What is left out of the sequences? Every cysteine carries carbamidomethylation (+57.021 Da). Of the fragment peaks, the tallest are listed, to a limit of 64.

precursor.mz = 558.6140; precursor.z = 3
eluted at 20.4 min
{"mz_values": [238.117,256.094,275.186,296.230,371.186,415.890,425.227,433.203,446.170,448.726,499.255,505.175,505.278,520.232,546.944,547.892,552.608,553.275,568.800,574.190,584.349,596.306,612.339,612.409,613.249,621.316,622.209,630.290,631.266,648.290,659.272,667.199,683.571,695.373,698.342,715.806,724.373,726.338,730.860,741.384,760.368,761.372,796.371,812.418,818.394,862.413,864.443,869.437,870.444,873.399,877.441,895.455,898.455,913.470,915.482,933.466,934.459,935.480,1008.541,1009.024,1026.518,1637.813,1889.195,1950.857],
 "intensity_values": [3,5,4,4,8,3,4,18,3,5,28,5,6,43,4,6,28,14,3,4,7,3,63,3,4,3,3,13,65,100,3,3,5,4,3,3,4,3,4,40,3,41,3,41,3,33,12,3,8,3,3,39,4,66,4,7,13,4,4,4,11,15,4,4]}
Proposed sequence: RLDNLEATIQSGDGGK (confidence 99%)
Modifications: none
Monoisotopic mass: 1672.8380 Da
Precursor mass error: -10.7 ppm
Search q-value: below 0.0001
Source protein: Heat shock factor binding protein 1 (PDIGIT_LOCUS14439, A0A9W4USG2)
Measured neutral mass: 1672.820 Da
Peak identities:
* 648.290 = y(7)
* 913.470 = b(8)
* 631.266 = y(7)-NH3
* 612.339 = b(5)
* 520.232 = y(6)
* 812.418 = b(7)
* 761.372 = y(8)
* 741.384 = b(6)
* 895.455 = b(8)-H2O
* 862.413 = y(9)
* 499.255 = b(4)
* 552.608 = precursor-H2O 3+
* 433.203 = y(5)
* 630.290 = y(7)-H2O
* 584.349 = a(5)
* 933.466 = y(10)
* 505.278 = b(9)-NH3 2+
* 448.726 = b(8)-NH3 2+
* 724.373 = b(6)-NH3
* 1008.541 = b(9)-H2O
* 698.342 = b(13)-H2O 2+
* 621.316 = b(11) 2+
* 568.800 = b(10)-H2O 2+

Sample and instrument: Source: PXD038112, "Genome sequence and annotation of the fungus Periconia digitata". The sample was prepared from Periconia digitata. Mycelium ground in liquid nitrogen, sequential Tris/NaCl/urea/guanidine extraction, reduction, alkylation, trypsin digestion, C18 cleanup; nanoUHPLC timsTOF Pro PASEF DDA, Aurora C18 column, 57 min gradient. The sample: strain: Y3 (CNCM I-4278); material: mycelium. The digesting enzyme was trypsin. Run on timsTOF Pro.